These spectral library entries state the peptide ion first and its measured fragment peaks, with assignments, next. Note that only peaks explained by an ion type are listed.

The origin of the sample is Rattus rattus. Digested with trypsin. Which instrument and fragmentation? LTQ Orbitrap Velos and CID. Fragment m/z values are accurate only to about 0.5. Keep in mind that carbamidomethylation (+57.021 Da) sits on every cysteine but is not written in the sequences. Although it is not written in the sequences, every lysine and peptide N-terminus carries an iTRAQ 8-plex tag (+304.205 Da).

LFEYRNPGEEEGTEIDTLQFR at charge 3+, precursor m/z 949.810
304.30 (I=209) (y2-H2O) | 305.33 (I=390) (y2-NH3) | 322.25 (I=603) (y2) | 418.44 (I=262) (b1) | 419.45 (I=93) (b1 iso1) | 563.41 (I=100) (y4) | 565.45 (I=145) (b2) | 664.46 (I=999) (y5) | 665.52 (I=453) (y5 iso1) | 694.46 (I=234) (b3)
779.59 (I=288) (y6) | 780.53 (I=147) (y6 iso1) | 857.75 (I=78) (b4) | 892.63 (I=512) (y7) | 893.65 (I=201) (y7 iso1) | 978.76 (I=65) (b14^2) | 1013.67 (I=132) (b5) | 1021.65 (I=113) (y8) | 1092.58 (I=94) (b16^2) | 1122.76 (I=111) (y9)
1123.59 (I=65) (y9 iso1) | 1127.75 (I=89) (b6) | 1128.70 (I=65) (b6 iso1) | 1179.66 (I=393) (y10) | 1180.76 (I=314) (y10 iso1) | 1216.00 (I=233) (y20^2) | 1308.77 (I=113) (y11) | 1437.90 (I=163) (y12) | 1438.88 (I=100) (y12 iso1)
Conf.: 0.99